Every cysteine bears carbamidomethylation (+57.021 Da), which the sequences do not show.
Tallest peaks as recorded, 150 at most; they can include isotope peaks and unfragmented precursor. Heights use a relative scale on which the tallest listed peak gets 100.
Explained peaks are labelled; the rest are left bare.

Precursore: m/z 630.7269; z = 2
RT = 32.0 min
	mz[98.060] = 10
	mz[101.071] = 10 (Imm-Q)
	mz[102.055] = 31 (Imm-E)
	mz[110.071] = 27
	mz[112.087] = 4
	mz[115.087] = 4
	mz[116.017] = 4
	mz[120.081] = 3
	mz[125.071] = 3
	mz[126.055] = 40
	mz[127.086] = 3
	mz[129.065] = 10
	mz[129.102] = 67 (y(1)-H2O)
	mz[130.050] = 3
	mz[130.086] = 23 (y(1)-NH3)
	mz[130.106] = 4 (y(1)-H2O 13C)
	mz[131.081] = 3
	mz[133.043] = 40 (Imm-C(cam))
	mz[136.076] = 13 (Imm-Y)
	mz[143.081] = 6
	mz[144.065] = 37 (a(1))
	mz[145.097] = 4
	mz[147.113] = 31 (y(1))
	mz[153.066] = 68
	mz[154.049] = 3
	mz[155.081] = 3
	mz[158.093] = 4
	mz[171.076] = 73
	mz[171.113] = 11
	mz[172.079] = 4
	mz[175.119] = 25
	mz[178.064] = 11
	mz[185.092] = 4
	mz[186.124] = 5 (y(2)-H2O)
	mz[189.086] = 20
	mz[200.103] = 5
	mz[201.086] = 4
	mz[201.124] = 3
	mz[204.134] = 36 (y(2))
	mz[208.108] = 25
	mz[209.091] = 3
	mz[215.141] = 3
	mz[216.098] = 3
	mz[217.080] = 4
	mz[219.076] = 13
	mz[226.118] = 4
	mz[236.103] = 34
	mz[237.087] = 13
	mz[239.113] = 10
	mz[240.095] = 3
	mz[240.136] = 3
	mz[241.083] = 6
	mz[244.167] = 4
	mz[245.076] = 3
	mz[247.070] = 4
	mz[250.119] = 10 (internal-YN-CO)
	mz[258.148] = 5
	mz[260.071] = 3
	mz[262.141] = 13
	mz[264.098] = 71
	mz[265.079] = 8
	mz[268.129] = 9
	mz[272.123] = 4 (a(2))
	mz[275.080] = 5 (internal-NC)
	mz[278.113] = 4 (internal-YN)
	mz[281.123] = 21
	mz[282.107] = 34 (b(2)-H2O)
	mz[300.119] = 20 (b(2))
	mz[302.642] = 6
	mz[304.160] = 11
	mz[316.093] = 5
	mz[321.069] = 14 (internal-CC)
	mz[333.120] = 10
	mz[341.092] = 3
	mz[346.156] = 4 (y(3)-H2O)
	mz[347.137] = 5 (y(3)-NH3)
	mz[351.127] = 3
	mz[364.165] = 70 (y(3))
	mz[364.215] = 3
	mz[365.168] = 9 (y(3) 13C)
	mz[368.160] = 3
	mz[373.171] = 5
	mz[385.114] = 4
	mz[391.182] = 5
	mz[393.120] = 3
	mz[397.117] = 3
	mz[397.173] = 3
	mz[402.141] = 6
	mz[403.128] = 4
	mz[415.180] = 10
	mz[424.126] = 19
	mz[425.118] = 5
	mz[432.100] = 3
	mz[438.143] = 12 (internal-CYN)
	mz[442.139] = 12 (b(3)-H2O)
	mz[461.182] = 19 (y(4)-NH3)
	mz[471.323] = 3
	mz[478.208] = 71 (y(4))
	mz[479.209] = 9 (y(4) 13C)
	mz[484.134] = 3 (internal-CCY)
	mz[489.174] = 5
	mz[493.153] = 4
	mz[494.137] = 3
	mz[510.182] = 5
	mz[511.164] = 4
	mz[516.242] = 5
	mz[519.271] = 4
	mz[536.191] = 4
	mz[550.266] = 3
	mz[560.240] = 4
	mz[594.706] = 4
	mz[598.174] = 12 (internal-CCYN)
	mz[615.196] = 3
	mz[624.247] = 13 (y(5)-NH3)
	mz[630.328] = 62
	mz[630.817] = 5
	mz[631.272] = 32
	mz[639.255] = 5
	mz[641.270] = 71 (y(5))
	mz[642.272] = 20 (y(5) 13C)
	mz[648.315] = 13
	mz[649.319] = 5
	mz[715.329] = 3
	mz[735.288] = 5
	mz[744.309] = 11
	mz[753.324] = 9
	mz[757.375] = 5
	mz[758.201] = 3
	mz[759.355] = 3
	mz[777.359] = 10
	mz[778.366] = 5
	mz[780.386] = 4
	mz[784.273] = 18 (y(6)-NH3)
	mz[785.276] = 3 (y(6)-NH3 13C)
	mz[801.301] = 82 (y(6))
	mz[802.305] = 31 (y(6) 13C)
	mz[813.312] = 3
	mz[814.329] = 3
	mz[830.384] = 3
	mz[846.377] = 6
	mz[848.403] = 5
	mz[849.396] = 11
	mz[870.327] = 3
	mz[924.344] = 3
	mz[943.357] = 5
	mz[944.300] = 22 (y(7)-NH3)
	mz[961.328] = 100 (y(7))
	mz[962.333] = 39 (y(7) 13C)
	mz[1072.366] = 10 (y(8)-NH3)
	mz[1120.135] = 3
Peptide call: (+42.01)-EQCCYNCGK
Certainty: 99%
PTMs: acetylation on the N-terminus; Explained intensity: 50%; Bonds covered: 7 of 8; Protein match: CCHC-type zinc finger nucleic acid binding protein (CNBP, P62633); Location: 95-103; Measured neutral mass: 1259.439 Da; Order not fixed by the main ion series: E1-Q2

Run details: The analysed material came from Homo sapiens. The sample: strain: OVISE; material: cultured cells; genotype: ARID1A mutant with tet-inducible wild-type ARID1A; treatment: doxycycline (ARID1A induction); dose: 1 µg/ml; time: 96 h; medium: RPMI 1640 with 10% fetal calf serum. Digestion enzyme: trypsin. The method of fragmentation was HCD.